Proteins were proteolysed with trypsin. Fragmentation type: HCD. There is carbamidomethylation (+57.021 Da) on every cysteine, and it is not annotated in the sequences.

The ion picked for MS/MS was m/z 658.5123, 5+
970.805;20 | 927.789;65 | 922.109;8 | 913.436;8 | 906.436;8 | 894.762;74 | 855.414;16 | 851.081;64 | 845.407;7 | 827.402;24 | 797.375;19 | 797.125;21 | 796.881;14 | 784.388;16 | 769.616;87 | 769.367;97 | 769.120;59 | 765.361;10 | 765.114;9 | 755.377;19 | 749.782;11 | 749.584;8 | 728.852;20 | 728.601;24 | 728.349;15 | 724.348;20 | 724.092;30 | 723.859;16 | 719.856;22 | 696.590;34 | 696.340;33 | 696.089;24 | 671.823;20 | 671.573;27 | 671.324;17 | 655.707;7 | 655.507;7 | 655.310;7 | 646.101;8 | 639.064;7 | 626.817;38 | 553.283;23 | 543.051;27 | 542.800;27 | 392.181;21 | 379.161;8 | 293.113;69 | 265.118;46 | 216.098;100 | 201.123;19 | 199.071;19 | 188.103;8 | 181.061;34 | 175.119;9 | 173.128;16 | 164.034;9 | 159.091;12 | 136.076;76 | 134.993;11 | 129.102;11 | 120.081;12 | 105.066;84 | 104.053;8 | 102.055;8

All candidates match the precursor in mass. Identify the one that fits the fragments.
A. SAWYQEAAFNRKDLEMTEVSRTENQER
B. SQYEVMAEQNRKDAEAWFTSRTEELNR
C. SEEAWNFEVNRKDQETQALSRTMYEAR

Answer B: SQYEVMAEQNRKDAEAWFTSRTEELNR. Matching the b and y ions to the spectrum gives 3 for A, 14 for B and 3 for C.

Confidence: near certain
Ions assigned: 175.119: y1+ | 553.283: y9++ | 626.817: y10++ | 719.856: y11++ | 755.377: y12++ | 855.414: y14++ | 784.388: y19+++ | 827.402: y20+++ | 851.081: y21+++ | 894.762: y22+++ | 927.789: y23+++ | 970.805: y24+++ | 216.098: b2+ | 379.161: b3+ | 199.071: b2-NH3+ | 188.103: a2+ | 392.181: YEV internal | 102.055: immonium E | 104.053: immonium M | 120.081: immonium F | 136.076: immonium Y | 159.091: immonium W